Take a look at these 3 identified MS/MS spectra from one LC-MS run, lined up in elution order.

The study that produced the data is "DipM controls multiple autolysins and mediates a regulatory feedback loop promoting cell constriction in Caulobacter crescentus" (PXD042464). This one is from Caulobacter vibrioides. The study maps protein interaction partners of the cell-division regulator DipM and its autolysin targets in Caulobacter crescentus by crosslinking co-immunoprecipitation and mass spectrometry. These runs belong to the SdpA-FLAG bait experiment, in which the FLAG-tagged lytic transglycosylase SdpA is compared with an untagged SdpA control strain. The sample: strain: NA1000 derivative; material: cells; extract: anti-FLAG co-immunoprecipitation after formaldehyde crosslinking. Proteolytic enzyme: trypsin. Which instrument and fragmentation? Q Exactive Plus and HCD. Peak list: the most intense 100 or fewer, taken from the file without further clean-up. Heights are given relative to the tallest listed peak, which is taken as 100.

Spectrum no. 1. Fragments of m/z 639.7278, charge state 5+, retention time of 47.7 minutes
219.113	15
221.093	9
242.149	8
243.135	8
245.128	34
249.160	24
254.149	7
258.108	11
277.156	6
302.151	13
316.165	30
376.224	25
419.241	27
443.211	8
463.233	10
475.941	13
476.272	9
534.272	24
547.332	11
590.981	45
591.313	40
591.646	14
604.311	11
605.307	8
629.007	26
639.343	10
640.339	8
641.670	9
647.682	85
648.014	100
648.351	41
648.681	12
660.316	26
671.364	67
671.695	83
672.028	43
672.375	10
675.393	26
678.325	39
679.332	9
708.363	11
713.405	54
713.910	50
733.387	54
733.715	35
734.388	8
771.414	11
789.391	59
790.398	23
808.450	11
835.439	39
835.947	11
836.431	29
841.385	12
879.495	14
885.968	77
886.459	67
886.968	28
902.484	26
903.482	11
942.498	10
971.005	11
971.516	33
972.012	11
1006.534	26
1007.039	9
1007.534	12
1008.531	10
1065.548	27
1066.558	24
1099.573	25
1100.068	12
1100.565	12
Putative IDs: {"GVPFAFASGYGEAGLTEDHRGSTVLQKPFR": 0.90}
Precursor mass error: +2.5 ppm
Cleavages seen: 11 of 29
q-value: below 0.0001
Order not fixed by the main ion series: G1-P3, F4-Y10, G11-E12, E17-D18, H19-L25, P28-R30
Fragment assignments: y3 at 419.241, y4 at 547.332, y5 at 675.393, y12++ at 713.405, y12+++ at 475.941, y14++ at 835.439, y15++ at 885.968, y15+++ at 590.981, y16++ at 942.498, y17++ at 971.005, y17+++ at 647.682, y18++ at 1006.534, y18+++ at 671.364, y20++ at 1099.573, y20+++ at 733.387, b3 at 254.149, int FA at 219.113, int GY at 221.093, int LQ at 242.149, int PF at 245.128, int GEA at 258.108, int PFA at 316.165, int PFAF at 463.233, int PFAFA at 534.272, y12+++ iso1 at 476.272, y15+++ iso1 at 591.313, y15+++ iso2 at 591.646, y17+++ iso1 at 648.014, y17+++ iso2 at 648.351, y17+++ iso3 at 648.681, y18+++ iso1 at 671.695, y18+++ iso2 at 672.028, y12++ iso1 at 713.910, y20+++ iso1 at 733.715, y14++ iso1 at 835.947, y18++ iso1 at 1007.039, y18++ iso2 at 1007.534, y20++ iso1 at 1100.068, y20++ iso2 at 1100.565

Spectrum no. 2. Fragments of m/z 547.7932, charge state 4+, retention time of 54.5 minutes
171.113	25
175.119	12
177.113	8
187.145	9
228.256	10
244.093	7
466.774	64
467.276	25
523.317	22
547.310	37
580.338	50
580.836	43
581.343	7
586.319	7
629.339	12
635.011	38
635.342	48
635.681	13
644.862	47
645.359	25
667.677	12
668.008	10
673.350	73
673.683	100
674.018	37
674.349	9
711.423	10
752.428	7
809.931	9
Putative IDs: {"AVDERDTLENLGFAVLNRR": 0.90}
Precursor mass error: +1.9 ppm
Cleavages seen: 7 of 18
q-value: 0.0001
Order not fixed by the main ion series: A1-V2, E4-L8, G12-R18
Fragment assignments: y1 at 175.119, y8++ at 466.774, y9++ at 523.317, y10++ at 580.338, y11++ at 644.862, y16+++ at 635.011, y17+++ at 673.350, b2 at 171.113, y6-NH3 at 711.423, int EN at 244.093, y8++ iso1 at 467.276, y10++ iso1 at 580.836, y16+++ iso1 at 635.342, y16+++ iso2 at 635.681, y11++ iso1 at 645.359, y17+++ iso1 at 673.683, y17+++ iso2 at 674.018, y17+++ iso3 at 674.349

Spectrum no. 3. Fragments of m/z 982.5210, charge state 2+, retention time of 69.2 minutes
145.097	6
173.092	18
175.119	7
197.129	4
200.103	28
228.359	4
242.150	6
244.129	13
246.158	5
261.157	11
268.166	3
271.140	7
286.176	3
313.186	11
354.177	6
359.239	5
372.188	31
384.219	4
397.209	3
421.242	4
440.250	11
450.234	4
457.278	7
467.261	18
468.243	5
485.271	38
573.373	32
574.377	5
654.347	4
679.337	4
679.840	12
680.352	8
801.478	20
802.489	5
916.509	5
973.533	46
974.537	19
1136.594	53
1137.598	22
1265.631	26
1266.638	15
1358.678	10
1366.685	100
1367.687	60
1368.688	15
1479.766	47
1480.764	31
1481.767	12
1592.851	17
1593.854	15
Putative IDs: {"TAAQLITEYGDLDTLLAR": 0.99}
Precursor mass error: +0.6 ppm
Cleavages seen: 14 of 17
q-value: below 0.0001
Order not fixed by the main ion series: T1-A2, L12-D13, T14-L15
Fragment assignments: y1 at 175.119, y2 at 246.158, y3 at 359.239, y5 at 573.373, y7 at 801.478, y8 at 916.509, y9 at 973.533, y10 at 1136.594, y11 at 1265.631, y12 at 1366.685, y13 at 1479.766, y14 at 1592.851, b2 at 173.092, b3 at 244.129, b4 at 372.188, b5 at 485.271, b4-H2O at 354.177, b5-H2O at 467.261, b5-NH3 at 468.243, a2 at 145.097, a5 at 457.278, int AQ at 200.103, int QL at 242.150, int AAQ at 271.140, int AQL at 313.186, y5 iso1 at 574.377, y7 iso1 at 802.489, y9 iso1 at 974.537, y10 iso1 at 1137.598, y11 iso1 at 1266.638, y12 iso1 at 1367.687, y12 iso2 at 1368.688, y13 iso1 at 1480.764, y13 iso2 at 1481.767, y14 iso1 at 1593.854